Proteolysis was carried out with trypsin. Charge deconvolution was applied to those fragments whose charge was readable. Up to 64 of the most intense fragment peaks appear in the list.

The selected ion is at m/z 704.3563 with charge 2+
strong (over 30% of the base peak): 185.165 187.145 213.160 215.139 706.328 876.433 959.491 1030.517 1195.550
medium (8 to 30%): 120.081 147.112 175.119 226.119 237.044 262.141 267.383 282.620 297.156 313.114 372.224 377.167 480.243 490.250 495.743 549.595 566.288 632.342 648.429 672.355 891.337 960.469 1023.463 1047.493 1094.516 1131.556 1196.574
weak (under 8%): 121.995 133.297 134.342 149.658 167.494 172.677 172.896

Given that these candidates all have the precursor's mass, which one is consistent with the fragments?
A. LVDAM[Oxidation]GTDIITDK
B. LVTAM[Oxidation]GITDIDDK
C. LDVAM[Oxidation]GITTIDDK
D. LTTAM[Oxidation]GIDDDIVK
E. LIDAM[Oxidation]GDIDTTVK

B

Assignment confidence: almost certain, 99%
Ions assigned: 147.112 is y1+; 262.141 is y2+; 377.167 is y3+; 490.250 is y4+; 706.328 is y6+; 876.433 is y8+; 1023.463 is y9+; 1094.516 is y10+; 1195.550 is y11+; 213.160 is b2+; 1131.556 is y11-CH4SO+; 185.165 is a2+; 672.355 is precursor-CH4SO++; 187.145 is int. IT-CO; 215.139 is int. IT